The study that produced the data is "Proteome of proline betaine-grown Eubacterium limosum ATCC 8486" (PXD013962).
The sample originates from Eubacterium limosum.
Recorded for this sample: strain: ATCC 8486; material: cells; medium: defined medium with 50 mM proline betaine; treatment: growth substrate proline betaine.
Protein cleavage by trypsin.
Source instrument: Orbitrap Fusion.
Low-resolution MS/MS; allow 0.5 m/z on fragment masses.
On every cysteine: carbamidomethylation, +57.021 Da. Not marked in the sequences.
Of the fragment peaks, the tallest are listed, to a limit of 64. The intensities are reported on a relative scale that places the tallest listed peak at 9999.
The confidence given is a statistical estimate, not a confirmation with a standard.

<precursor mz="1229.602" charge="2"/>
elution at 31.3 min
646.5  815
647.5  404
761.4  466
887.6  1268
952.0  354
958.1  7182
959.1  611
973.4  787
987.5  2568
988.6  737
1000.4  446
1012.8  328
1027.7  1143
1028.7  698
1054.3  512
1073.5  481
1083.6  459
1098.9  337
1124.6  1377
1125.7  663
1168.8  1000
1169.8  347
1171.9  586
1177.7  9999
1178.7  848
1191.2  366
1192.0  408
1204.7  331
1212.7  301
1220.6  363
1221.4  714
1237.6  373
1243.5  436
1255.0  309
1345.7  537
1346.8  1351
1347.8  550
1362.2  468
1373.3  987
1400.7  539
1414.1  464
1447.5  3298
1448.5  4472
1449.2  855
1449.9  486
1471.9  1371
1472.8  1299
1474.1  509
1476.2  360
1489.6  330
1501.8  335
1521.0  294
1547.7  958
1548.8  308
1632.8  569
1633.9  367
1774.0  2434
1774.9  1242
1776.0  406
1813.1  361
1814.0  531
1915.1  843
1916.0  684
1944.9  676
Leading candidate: TVLLSPANDFYIHPEDGADEVR (almost certain)
Molecular formula: C109H164N28O37
Calculated monoisotopic mass: 2457.1812 Da
Explained intensity: 20%
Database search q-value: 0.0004
Precursor neutral mass: 2457.189 Da
Order not fixed by the main ion series: T1-S5, P6-D9, P14-E15, G17-R22
Peak annotations: 646.5 = y6, 761.4 = y7, 987.5 = y9, 1124.6 = y10, 1237.6 = y11, 1400.7 = y12, 1547.7 = y13, 1944.9 = y17, 1471.9 = b13, 1813.1 = b16, 1204.7 = b11-NH3, 647.5 = y6 isotope, 988.6 = y9 isotope, 1125.7 = y10 isotope, 1472.8 = b13 isotope, 1548.8 = y13 isotope